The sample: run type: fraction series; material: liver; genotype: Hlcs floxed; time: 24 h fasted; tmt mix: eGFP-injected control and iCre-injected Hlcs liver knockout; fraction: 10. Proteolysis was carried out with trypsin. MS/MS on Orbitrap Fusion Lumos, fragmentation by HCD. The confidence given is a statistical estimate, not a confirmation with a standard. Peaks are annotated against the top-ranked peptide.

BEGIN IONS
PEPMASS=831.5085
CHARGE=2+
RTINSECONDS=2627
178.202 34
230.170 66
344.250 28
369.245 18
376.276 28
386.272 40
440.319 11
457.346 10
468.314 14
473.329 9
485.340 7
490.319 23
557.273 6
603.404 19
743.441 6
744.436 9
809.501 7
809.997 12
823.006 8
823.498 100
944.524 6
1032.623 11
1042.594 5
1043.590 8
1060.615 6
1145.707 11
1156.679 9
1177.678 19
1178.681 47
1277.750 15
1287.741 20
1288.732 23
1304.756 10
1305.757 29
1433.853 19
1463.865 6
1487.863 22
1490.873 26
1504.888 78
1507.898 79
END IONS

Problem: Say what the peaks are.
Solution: 376.276 is y1 +K(+229.16), 490.319 is y2 +N, 603.404 is y3 +I, 1177.678 is y9, 386.272 is b1 +(+229.16)-R, 485.340 is b2 +V, 468.314 is b2-NH3, 1042.594 is b8-NH3, 457.346 is a2, 230.170 is intact tag

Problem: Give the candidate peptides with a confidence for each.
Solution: (+229.16)-RVPGGYTVINK(+229.16) [very high, 99%]

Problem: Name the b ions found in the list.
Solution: b1 and b2.

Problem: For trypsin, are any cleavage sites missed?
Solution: The peptide has 1, after R1.

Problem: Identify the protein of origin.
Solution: Homogentisate 1,2-dioxygenase (Hgd, O09173), residues 238 to 248.

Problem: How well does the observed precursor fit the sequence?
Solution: The calculated m/z is 831.5088, so the error is -0.3 ppm.